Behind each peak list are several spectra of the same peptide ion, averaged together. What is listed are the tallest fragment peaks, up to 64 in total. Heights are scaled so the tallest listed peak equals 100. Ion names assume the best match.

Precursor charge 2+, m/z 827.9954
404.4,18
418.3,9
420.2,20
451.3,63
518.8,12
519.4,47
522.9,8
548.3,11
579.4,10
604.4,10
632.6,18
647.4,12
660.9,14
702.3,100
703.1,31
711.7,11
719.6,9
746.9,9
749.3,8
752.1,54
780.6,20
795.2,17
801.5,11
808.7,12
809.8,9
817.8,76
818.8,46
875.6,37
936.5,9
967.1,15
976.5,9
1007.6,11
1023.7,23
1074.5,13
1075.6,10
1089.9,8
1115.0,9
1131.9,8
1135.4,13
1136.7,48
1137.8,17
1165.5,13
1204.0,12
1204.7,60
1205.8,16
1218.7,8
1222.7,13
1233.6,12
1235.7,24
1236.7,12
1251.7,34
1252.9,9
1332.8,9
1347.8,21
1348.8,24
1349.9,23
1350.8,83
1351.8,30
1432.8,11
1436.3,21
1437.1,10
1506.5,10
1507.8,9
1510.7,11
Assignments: 451.3 (y1), 1204.7 (b9), 1136.7 (y8), 519.4 (b2), 875.6 (b6), 1251.7 (y9), 1023.7 (y7), 780.6 (y4), 404.4 (b1), 632.6 (b3), 1137.8 (y8 M+1), 1205.8 (b9 M+1), 604.4 (a3), 719.6 (b4), 936.5 (y6)
Top hit: [+304.2054]-VDISGVTLDK[+304.2054], probability 99%
Modified residues: an iTRAQ 8-plex tag on the N-terminus and an iTRAQ 8-plex tag on K10
Chemical formula: C59[13C]14H127N17[15N]2O23
Intensity explained: 31%

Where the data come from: The sample originates from Arabidopsis thaliana. Which fragmentation method? CID. MS2 resolution: low (0.5 m/z tolerance).